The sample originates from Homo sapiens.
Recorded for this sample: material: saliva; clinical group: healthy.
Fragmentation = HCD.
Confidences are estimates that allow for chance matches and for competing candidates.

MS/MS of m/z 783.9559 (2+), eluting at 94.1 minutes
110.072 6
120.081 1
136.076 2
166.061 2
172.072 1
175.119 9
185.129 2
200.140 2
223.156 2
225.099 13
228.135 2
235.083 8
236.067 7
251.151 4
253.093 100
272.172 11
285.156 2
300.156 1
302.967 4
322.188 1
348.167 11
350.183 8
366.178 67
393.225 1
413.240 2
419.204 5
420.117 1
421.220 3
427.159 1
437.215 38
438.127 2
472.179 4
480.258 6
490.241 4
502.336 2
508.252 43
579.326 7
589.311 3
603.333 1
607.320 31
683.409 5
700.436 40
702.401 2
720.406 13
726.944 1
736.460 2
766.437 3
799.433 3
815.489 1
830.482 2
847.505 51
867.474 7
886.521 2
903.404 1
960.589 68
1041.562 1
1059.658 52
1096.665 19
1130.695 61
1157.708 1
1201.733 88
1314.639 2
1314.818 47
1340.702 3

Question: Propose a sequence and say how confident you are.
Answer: DHLAAVLFPTTLIR
Match probability: 99%

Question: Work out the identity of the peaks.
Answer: 110.072 immonium H; 120.081 immonium F; 175.119 y1; 185.129 LA internal; 223.156 HL-CO internal; 225.099 a2; 235.083 b2-H2O; 251.151 HL internal; 253.093 b2; 300.156 PTT internal; 322.188 HLA internal; 348.167 b3-H2O; 366.178 b3; 393.225 HLAA internal; 413.240 PTTL internal; 419.204 b4-H2O; 437.215 b4; 480.258 a5; 490.241 b5-H2O; 502.336 y4; 508.252 b5; 579.326 a6; 589.311 b6-H2O; 607.320 b6; 683.409 y6-NH3; 700.436 y6; 702.401 b7-H2O; 720.406 b7; 830.482 y7-NH3; 847.505 y7; 867.474 b8; 960.589 y8; 1059.658 y9; 1130.695 y10; 1201.733 y11; 1314.818 y12

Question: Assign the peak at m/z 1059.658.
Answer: What appears at m/z 1059.658 is y9, namely the last 9 residues (VLFPTTLIR), charge 1+.

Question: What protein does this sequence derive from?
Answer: Protein LEG1 homolog (LEG1, Q6P5S2), residues 245 to 258.